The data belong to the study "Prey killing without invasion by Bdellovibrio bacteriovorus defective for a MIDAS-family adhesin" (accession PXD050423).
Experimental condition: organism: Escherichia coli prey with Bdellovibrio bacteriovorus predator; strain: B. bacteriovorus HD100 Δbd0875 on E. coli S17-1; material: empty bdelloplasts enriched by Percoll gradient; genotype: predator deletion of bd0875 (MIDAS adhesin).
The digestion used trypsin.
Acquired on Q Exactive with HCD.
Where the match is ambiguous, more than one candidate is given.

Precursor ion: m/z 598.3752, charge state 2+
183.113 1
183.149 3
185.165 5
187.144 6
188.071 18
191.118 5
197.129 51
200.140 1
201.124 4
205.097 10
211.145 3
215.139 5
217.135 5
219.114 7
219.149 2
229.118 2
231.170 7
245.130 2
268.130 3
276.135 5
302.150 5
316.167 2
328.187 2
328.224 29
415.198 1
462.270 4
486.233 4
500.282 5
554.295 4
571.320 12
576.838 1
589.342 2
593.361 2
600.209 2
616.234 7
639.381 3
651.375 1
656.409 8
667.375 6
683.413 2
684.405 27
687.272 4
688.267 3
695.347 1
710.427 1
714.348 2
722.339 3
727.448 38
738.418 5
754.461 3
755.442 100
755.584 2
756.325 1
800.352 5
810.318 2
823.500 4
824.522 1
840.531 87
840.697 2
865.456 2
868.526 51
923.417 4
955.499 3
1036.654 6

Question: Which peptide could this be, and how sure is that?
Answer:
#1 RITEALAIPVI (99%)

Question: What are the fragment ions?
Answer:
* 755.442 = b7
* 840.531 = a8
* 197.129 = int. PV
* 868.526 = b8
* 727.448 = a7
* 328.224 = y3
* 684.405 = b6
* 571.320 = b5
* 656.409 = a6
* 231.170 = y2
* 667.375 = b6-NH3
* 187.144 = int. IT-CO
* 738.418 = b7-NH3
* 215.139 = int. IT
* 500.282 = b4
* 554.295 = b5-NH3
* 211.145 = int. IP
* 183.149 = int. IP-CO